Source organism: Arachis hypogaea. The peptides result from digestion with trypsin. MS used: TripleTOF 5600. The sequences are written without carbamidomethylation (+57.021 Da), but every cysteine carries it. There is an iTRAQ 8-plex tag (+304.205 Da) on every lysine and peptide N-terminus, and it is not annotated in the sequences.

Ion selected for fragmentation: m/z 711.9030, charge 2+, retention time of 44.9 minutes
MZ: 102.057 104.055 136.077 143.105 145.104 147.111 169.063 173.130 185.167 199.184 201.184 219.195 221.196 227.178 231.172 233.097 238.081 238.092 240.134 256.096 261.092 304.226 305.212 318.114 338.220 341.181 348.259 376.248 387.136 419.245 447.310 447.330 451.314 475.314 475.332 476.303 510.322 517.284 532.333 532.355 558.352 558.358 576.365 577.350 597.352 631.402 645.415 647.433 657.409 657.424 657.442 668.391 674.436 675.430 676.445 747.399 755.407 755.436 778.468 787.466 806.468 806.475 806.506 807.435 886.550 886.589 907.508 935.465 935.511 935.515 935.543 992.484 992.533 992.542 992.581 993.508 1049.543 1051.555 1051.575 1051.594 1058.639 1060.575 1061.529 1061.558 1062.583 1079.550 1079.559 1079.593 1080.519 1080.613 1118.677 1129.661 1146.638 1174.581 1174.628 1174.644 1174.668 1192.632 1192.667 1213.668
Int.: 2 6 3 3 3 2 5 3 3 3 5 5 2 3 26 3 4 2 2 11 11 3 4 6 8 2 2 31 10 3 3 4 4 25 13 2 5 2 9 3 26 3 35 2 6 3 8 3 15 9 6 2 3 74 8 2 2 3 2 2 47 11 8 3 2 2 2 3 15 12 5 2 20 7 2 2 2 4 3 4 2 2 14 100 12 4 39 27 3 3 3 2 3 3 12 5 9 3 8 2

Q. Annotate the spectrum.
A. {"y2+": 231.172, "b1+": 376.248, "b2+": 475.314, "b3+": 576.365, "b4+": 675.430, "b5+": 806.475, "b6+": 935.515, "b7+": 992.542, "b8+": 1079.559, "b9+": 1192.667, "b3-H2O+": 558.358, "b4-H2O+": 657.424, "b8-H2O+": 1061.558, "b9-H2O+": 1174.644, "a1+": 348.259, "a2+": 447.330, "a8+": 1051.575, "ME-CO internal": 233.097, "ME internal": 261.092, "MEG internal": 318.114, "imm. M": 104.055, "cleaved tag": 305.212}

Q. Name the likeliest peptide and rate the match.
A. AVTVMEGSILV
Probability: 99%
Close rivals: n/a

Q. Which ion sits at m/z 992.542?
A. m/z 992.542 is assigned as b7+, that is, the first 7 residues (AVTVMEG), charge 1+.

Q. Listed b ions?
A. b1, b2, b3, b4, b5, b6, b7, b8 and b9.